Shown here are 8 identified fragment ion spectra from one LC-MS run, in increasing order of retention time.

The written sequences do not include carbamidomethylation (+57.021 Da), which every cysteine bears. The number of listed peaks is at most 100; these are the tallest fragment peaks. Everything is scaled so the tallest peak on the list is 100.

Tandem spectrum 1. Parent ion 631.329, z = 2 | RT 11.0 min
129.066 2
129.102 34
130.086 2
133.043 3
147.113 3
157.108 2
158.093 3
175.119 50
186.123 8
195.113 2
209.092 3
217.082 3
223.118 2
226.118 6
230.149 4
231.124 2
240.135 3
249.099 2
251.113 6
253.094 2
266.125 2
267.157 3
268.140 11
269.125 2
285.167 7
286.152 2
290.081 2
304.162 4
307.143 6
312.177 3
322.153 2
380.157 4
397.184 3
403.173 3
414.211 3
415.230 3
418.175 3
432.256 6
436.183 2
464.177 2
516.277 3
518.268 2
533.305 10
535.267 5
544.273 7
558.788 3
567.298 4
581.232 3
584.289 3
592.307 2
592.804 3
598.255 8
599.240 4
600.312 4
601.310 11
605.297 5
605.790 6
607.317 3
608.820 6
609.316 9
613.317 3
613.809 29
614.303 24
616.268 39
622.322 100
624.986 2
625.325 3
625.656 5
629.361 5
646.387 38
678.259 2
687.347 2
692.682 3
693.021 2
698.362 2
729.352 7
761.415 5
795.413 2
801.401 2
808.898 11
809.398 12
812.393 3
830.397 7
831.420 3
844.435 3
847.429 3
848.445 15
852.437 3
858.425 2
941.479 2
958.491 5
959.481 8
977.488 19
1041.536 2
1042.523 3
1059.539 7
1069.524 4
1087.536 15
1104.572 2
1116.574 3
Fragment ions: 175.119 y1 +R, 304.162 y2 +E, 432.256 y3 +K, 533.305 y4 +T, 646.387 y5 +I, 761.415 y6 +D, 848.445 y7 +S, 977.488 y8 +E, 567.298 y9^2 +R, 285.167 b2 +QR, 414.211 b3 +E, 616.268 b5 +SD, 729.352 b6 +I, 830.397 b7 +T, 958.491 b8 +K, 1087.536 b9 +E, 544.273 b9^2, 157.108 y1-18, 158.093 y1-17, 286.152 y2-18, 415.230 y3-17, 516.277 y4-17, 629.361 y5-17, 831.420 y7-17, 959.481 y8-18, 558.788 y9-17^2, 267.157 b2-18, 268.140 b2-17, 397.184 b3-17, 598.255 b5-18, 599.240 b5-17, 812.393 b7-18, 1069.524 b9-18, 535.267 b9-18^2, 1059.539 a9, 622.322 prec-18^2, 217.082 internal-ES, 230.149 internal-TK
Assignment: QRESDITKER (prob. 0.99)
Monoisotopic mass: 1260.6422 Da | Backbone bonds with an ion: 9 of 9

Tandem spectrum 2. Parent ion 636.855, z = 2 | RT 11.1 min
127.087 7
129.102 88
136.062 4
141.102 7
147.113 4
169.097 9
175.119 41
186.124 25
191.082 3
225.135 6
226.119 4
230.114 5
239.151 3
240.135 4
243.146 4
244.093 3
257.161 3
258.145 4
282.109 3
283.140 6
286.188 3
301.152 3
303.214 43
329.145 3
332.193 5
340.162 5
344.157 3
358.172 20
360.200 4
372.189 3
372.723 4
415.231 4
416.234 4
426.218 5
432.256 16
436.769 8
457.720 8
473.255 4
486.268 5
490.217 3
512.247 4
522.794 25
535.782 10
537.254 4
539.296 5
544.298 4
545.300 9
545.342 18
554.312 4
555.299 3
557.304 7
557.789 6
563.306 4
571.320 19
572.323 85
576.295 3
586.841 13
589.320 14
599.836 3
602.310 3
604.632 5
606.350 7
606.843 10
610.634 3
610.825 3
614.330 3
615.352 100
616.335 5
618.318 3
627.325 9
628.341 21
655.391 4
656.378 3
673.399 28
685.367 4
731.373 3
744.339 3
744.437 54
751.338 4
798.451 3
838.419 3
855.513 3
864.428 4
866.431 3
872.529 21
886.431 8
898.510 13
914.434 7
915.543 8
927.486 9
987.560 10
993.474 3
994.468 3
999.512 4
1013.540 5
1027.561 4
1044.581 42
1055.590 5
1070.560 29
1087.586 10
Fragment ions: 175.119 y1 +R, 303.214 y2 +K, 432.256 y3 +E, 545.342 y4 +I, 673.399 y5 +Q, 744.437 y6 +A, 372.723 y6^2, 872.529 y7 +K, 436.769 y7^2, 987.560 y8 +D, 1044.581 y9 +G, 522.794 y9^2, 586.841 y10^2 +K, 286.188 y2-17, 415.231 y3-17, 655.391 y5-18, 656.378 y5-17, 855.513 y7-17, 1027.561 y9-17, 512.247 b5-17, 628.341 prec-17^2, 301.152 internal-KGD, 372.189 internal-GDKA
Assignment: [Carbamyl]-GKGDKAQIEKR (prob. 0.98)
Monoisotopic mass: 1271.6946 Da | Backbone bonds with an ion: 10 of 10

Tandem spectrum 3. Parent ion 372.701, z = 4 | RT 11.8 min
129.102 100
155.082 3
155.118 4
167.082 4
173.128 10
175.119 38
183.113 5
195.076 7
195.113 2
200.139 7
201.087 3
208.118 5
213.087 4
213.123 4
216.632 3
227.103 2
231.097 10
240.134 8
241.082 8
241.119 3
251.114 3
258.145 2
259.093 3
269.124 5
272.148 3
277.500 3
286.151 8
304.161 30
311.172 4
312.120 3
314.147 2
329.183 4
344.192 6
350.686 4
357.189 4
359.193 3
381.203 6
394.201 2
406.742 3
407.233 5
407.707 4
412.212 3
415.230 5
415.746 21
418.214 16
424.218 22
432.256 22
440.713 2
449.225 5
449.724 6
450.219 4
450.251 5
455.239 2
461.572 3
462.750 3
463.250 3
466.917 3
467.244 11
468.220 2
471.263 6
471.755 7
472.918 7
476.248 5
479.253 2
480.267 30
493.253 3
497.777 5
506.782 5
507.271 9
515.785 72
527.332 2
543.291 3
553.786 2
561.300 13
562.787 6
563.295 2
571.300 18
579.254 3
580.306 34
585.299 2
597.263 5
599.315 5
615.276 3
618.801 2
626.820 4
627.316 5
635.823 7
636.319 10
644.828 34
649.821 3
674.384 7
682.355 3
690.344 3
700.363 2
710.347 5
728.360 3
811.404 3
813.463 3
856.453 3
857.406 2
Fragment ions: 175.119 y1 +R, 304.161 y2 +E, 432.256 y3 +K, 216.632 y3^2, 561.300 y4 +E, 674.384 y5 +L, 415.746 y6^2 +R, 277.500 y6^3, 480.267 y7^2 +E, 515.785 y8^2 +A, 344.192 y8^3, 580.306 y9^2 +E, 644.828 y10^2 +E, 472.918 y11^3 +K, 200.139 b2 +AK, 329.183 b3 +E, 407.707 b7^2, 286.151 y2-18, 415.230 y3-17, 208.118 y3-17^2, 543.291 y4-18, 272.148 y4-18^2, 813.463 y6-17, 406.742 y6-18^2, 407.233 y6-17^2, 471.263 y7-18^2, 471.755 y7-17^2, 506.782 y8-18^2, 507.271 y8-17^2, 571.300 y9-18^2, 635.823 y10-18^2, 636.319 y10-17^2, 700.363 y11-17^2, 183.113 b2-17, 311.172 b3-18, 455.239 b8-18^2, 201.087 internal-EA, 231.097 internal-EE-28, 240.134 internal-KE-18, 241.082 internal-EE-18, 258.145 internal-KE, 259.093 internal-EE, 357.189 internal-AER, 527.332 internal-RLEK
Assignment: AKEEAERLEKER (prob. 0.99)
Monoisotopic mass: 1486.7740 Da | Backbone bonds with an ion: 11 of 11

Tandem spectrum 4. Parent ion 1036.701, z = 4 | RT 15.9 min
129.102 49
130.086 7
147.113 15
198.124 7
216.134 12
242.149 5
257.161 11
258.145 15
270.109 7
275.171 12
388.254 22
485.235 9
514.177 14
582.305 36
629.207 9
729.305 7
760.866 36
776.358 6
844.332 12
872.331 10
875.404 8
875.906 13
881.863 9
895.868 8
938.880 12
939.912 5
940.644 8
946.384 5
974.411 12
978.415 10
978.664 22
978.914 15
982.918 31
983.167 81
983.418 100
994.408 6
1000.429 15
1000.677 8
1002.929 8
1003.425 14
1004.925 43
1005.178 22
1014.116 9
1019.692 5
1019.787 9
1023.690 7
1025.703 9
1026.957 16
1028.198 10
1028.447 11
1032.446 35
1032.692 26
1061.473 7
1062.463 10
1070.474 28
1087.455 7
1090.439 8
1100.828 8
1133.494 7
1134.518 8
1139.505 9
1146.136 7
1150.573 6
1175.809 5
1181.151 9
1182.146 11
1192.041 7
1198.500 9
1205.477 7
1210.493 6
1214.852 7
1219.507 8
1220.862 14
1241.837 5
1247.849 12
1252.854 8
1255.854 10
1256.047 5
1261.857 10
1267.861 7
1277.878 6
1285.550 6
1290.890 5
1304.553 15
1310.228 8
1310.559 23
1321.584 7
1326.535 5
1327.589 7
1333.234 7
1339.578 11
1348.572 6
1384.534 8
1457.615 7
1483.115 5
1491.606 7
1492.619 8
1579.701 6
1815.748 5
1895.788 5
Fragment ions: 147.113 y1 +K, 275.171 y2 +Q, 388.254 y3 +L, 582.305 y10^2, 760.866 y14^2, 875.404 y17^2 +GGD, 939.912 y18^2 +E, 1026.957 y20^2 +SS, 1070.474 y21^2 +S, 1134.518 y22^2 +K, 1256.047 y24^2 +EN, 1019.787 y28^3, 1100.828 y30^3 +KD, 1277.878 y35^3, 1310.228 y36^3 +P, 982.918 y36^4, 216.134 b2 +KS, 485.235 b5 +PGD, 729.305 b7 +ED, 844.332 b8 +D, 1087.455 b10 +KD, 881.863 b15^2, 938.880 b16^2 +N, 1002.929 b17^2 +K, 1133.494 b20^2 +SSS, 994.408 b28^3, 1252.854 b35^3, 1333.234 b37^3 +LQ, 129.102 y1-18, 130.086 y1-17, 257.161 y2-18, 258.145 y2-17, 1061.473 y21-18^2, 198.124 b2-18, 1032.446 prec-17^4, 270.109 internal-PGD, 514.177 internal-PGDED, 629.207 internal-PGDEDD, 875.906 y17^2 13C, 983.167 y36^4 13C, 983.418 y36^4 13C2, 1003.425 b17^2 13C, 1032.692 prec-17^4 13C, 1310.559 y36^3 13C
Assignment: KSPGDEDDKDCKEEENKSSSEGGDAGNDTRNTTSDLQK (prob. 0.90)
Monoisotopic mass: 4142.7690 Da | Backbone bonds with an ion: 18 of 37

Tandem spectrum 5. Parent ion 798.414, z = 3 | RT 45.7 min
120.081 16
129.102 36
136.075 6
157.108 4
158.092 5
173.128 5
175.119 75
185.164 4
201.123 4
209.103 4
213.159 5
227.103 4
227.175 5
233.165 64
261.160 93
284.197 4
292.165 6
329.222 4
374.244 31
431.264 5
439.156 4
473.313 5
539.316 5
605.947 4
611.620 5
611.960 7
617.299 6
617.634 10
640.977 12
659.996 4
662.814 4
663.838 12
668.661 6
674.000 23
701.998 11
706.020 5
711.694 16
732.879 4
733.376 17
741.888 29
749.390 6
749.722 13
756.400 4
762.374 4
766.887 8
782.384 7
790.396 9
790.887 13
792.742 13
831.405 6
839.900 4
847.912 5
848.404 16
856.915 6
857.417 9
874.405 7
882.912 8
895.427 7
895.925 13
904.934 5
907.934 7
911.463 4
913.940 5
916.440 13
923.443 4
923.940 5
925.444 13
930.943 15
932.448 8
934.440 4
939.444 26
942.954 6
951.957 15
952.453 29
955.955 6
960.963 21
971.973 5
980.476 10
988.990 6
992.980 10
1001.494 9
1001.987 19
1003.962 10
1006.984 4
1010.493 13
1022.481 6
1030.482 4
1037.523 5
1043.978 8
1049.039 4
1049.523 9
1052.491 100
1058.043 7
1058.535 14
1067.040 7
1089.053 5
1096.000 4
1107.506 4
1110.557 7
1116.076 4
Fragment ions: 175.119 y1 +R, 539.316 y4 +AHR, 741.888 y12^2, 856.915 y14^2 +DD, 925.444 y15^2 +H, 960.963 y16^2 +A, 1010.493 y17^2 +V, 674.000 y17^3, 1067.040 y18^2 +I, 711.694 y18^3, 749.390 y19^3 +L, 261.160 b2 +FL, 374.244 b3 +I, 473.313 b4 +V, 911.463 b8, 157.108 y1-18, 158.092 y1-17, 732.879 y12-18^2, 733.376 y12-17^2, 790.396 y13-18^2, 790.887 y13-17^2, 847.912 y14-18^2, 848.404 y14-17^2, 916.440 y15-18^2, 951.957 y16-18^2, 952.453 y16-17^2, 1001.494 y17-18^2, 1001.987 y17-17^2, 1058.043 y18-18^2, 1058.535 y18-17^2, 233.165 a2, 792.742 prec-17^3, 173.128 internal-SL-28, 185.164 internal-IV-28, 201.123 internal-SL, 209.103 internal-AH, 213.159 internal-IV, 227.175 internal-LI, 284.197 internal-IVA, 439.156 internal-AHDD, 120.081 immonium F, 749.722 y19^3 13C, 857.417 y14^2 13C
Assignment: FLIVAHDDGRWSLQSEAHRR (prob. 0.90)
Monoisotopic mass: 2392.2149 Da | Backbone bonds with an ion: 9 of 19

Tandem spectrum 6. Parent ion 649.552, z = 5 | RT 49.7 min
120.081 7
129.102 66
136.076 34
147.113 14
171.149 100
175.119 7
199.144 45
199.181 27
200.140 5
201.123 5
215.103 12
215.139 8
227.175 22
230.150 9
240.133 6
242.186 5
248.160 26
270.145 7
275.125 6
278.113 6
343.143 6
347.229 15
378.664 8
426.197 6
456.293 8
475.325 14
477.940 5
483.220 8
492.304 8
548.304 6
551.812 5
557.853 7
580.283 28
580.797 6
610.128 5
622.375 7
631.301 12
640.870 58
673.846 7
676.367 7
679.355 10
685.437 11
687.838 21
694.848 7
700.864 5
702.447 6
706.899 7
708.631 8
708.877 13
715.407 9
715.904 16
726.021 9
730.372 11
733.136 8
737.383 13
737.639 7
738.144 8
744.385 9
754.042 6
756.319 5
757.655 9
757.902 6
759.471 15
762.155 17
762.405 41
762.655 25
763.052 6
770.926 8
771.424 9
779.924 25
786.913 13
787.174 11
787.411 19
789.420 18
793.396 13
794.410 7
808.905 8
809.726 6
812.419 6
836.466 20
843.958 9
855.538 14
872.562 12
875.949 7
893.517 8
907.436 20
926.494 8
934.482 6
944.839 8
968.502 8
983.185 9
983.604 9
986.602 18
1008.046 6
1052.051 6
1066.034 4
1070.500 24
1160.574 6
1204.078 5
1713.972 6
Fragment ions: 147.113 y1 +K, 248.160 y2 +T, 347.229 y3 +V, 475.325 y4 +K, 702.447 y6 +NI, 759.471 y7 +G, 872.562 y8 +L, 986.602 y9 +N, 557.853 y10^2 +K, 622.375 y11^2 +E, 715.407 y13^2 +EG, 779.924 y14^2 +E, 836.466 y15^2 +L, 1008.046 y18^2 +DDI, 199.144 b2 +VV, 730.372 b13^2, 786.913 b14^2 +I, 129.102 y1-18, 230.150 y2-18, 685.437 y6-17, 855.538 y8-17, 706.899 y13-17^2, 770.926 y14-18^2, 771.424 y14-17^2, 171.149 a2, 787.411 b14^2 13C
Assignment: VVVDSKEKEKSDDILEEGEKNLGNIKVTK (prob. 0.99)
Monoisotopic mass: 3242.7246 Da | Backbone bonds with an ion: 16 of 28

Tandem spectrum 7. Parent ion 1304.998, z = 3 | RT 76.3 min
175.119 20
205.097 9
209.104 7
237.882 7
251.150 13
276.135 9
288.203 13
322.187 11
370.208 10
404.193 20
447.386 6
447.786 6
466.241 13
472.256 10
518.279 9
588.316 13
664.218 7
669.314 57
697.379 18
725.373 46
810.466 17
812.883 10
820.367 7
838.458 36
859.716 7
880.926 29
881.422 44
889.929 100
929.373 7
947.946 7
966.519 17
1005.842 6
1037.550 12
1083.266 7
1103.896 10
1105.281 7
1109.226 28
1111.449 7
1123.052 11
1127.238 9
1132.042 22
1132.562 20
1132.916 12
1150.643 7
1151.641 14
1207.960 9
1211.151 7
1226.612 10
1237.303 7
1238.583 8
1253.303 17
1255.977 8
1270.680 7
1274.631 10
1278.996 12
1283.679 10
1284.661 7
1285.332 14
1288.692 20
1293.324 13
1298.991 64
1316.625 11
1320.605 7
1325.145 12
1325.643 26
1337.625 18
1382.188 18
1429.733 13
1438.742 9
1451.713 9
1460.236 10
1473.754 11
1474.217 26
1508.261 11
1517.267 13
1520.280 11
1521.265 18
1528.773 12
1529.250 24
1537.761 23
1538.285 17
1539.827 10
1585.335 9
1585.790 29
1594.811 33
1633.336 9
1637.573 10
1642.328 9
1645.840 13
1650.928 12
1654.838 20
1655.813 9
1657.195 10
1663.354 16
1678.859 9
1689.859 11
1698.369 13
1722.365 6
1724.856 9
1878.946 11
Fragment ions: 175.119 y1 +R, 466.241 y3 +YQ, 1337.625 y10, 669.314 y10^2, 889.929 y14^2, 1132.042 y19^2, 1325.145 y23^2, 1473.754 y26^2 +ALI, 1537.761 y27^2 +Q, 1698.369 y30^2 +AHI, 205.097 b2 +FG, 276.135 b3 +A, 404.193 b4 +Q, 588.316 b6 +LA, 725.373 b7 +H, 838.458 b8 +I, 966.519 b9 +Q, 1037.550 b10 +A, 1150.643 b11 +L, 1538.285 b29^2, 820.367 y6-17, 1320.605 y10-17, 880.926 y14-18^2, 881.422 y14-17^2, 1123.052 y19-18^2, 1316.625 y23-17^2, 1528.773 y27-18^2, 1529.250 y27-17^2, 1585.790 y28-17^2, 1689.859 y30-17^2, 697.379 a7, 810.466 a8, 1298.991 prec-17^3, 209.104 internal-AH, 251.150 internal-HI, 322.187 internal-LAH, 370.208 internal-GAQL, 1151.641 b11 13C, 1325.643 y23^2 13C
Assignment: FGAQLAHIQALISGIEAQLGDVRADSERQNQEYQR picked at isotope +1 (prob. 0.90)
Monoisotopic mass: 3910.9674 Da | Backbone bonds with an ion: 17 of 34

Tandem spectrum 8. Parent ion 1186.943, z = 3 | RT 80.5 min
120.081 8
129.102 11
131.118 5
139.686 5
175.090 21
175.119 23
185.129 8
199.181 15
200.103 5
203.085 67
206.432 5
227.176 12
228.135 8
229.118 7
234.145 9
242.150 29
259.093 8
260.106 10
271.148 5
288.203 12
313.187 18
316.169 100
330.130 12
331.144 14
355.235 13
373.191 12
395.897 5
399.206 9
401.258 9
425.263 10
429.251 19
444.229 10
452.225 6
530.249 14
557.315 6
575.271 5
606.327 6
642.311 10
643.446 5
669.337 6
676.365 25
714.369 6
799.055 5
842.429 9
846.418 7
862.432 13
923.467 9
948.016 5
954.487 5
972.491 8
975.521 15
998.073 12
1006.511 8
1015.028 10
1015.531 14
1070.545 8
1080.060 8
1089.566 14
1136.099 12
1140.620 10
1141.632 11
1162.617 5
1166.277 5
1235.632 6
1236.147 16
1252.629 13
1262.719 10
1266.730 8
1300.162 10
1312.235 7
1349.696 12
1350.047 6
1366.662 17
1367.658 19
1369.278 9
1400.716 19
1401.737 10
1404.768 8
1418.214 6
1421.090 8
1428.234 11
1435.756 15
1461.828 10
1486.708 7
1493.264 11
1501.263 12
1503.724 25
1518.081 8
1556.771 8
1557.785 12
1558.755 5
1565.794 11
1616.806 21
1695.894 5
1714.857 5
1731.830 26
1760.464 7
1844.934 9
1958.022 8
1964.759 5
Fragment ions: 175.119 y1 +R, 288.203 y2 +L, 425.263 y3 +H, 676.365 y5 +NH, 862.432 y7 +GE, 975.521 y8 +L, 1089.566 y9 +N, 1252.629 y10 +Y, 1366.662 y11 +N, 1503.724 y12 +H, 1616.806 y13 +L, 1731.830 y14 +D, 1844.934 y15 +I, 1958.022 y16 +L, 1015.028 y17^2 +A, 1235.632 y21^2, 1300.162 y22^2 +E, 1349.696 y23^2 +V, 1435.756 y25^2 +AT, 1501.263 y26^2 +M, 203.085 b2 +MA, 316.169 b3 +L, 429.251 b4 +L, 557.315 b5 +Q, 1401.737 b13, 1486.708 y12-17, 1006.511 y17-17^2, 1162.617 y20-17^2, 1556.771 y27-17^2, 842.429 b8-18, 1070.545 b10-18, 1695.894 b16-18, 1558.755 b28-17^2, 175.090 a2, 401.258 a4, 185.129 internal-AL, 199.181 internal-LL-28, 200.103 internal-QA, 227.176 internal-LL, 228.135 internal-NL, 229.118 internal-VE, 242.150 internal-LQ, 259.093 internal-EE, 260.106 internal-QM, 313.187 internal-AIQ, 330.130 internal-EEA, 331.144 internal-QMA, 355.235 internal-LLQ, 373.191 internal-LQM, 444.229 internal-LQMA, 1015.531 y17^2 13C, 1367.658 y11 13C
Assignment: MALLQMATVEEAIQALIDLHNYNLGENHHLR picked at isotope +1 (prob. 0.90)
Monoisotopic mass: 3556.7919 Da | Backbone bonds with an ion: 24 of 30

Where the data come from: Sampled organism(s): Homo sapiens. Conditions of this sample: clinical group: histologically normal; time: fetal; material: ovary; extract: basic reversed-phase peptide fractionation; method: basic reversed-phase fractionation, LTQ Orbitrap Elite; fraction: 03. Digestion: trypsin. Spectra were acquired by HCD fragmentation.